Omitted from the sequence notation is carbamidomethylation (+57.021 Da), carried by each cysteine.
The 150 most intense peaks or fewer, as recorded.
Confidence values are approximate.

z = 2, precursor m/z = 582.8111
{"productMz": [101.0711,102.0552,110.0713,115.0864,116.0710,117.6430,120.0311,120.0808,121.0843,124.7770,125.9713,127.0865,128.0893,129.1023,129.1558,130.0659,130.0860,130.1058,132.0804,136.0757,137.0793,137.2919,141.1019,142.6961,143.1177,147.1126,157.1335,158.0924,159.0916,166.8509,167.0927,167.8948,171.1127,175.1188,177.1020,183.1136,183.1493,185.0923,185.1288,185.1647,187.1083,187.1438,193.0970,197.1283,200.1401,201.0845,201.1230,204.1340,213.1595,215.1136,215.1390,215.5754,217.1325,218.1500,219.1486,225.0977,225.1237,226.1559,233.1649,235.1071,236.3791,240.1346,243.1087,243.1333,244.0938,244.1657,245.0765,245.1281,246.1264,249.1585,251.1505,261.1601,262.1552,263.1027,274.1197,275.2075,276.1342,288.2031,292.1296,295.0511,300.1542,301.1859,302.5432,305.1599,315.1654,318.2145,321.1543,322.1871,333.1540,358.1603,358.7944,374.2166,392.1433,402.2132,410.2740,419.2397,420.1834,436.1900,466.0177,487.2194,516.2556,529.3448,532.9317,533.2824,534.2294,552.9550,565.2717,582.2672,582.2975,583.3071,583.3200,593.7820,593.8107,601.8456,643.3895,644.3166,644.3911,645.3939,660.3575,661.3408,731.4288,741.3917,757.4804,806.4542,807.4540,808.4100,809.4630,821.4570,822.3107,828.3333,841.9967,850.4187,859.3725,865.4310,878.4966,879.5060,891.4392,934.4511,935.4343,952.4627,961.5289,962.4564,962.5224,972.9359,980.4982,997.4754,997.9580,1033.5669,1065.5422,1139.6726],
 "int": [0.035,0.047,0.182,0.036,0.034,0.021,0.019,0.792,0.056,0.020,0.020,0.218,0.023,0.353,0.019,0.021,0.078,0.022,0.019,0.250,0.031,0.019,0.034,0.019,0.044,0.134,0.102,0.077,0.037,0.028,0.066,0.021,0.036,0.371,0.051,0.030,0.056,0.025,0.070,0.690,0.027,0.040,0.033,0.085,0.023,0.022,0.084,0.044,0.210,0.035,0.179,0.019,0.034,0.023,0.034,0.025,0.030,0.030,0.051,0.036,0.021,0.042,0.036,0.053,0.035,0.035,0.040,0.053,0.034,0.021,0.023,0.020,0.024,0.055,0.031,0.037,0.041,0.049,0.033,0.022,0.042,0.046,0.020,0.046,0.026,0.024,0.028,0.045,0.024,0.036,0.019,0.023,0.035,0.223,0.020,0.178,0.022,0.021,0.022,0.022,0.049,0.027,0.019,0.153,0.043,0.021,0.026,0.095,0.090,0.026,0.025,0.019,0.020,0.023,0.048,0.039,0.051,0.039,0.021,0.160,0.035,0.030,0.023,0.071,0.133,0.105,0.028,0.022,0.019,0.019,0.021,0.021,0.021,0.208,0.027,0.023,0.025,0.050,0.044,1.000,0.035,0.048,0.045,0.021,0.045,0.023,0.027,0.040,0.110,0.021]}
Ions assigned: 101.0711 (Imm-Q), 120.0808 (Imm-F), 121.0843 (Imm-F isotope), 158.0924 (y1-NH3), 175.1188 (y1), 183.1136 (internal LS-H2O), 185.1647 (a2), 201.1230 (internal LS), 213.1595 (b2), 215.1136 (internal QN-CO), 217.1325 (internal PF-CO), 243.1087 (internal QN), 245.1281 (internal PF), 274.1197 (internal SGF-H2O), 276.1342 (internal FQ), 292.1296 (internal SGF), 305.1599 (y2-NH3), 322.1871 (y2), 333.1540 (internal GFQ), 402.2132 (y3-NH3), 419.2397 (y3), 516.2556 (y4-NH3), 533.2824 (y4), 644.3166 (y5-NH3), 661.3408 (y5), 808.4100 (y6), 865.4310 (y7), 934.4511 (y8-H2O), 935.4343 (y8-NH3), 952.4627 (y8), 1065.5422 (y9)
Sequence: VLSGFQNPFR [0.99]
Modifications: none; Molecular formula: C54H81N15O14; Precursor error: -0.9 ppm; Matched intensity: 49%; Source protein: DNA repair protein XRCC1 (XRCC1, P18887); Residues: 326-335; Protein's organism: Homo sapiens; Precursor neutral mass: 1163.608 Da

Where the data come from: The sample was prepared from Homo sapiens. Sample details: clinical group: histologically normal; time: adult; material: CD4+ T cells; extract: SDS-PAGE gel protein fractionation; method: gel fractionation, LTQ Orbitrap Velos; fraction: 26. Peptide fragmentation: HCD.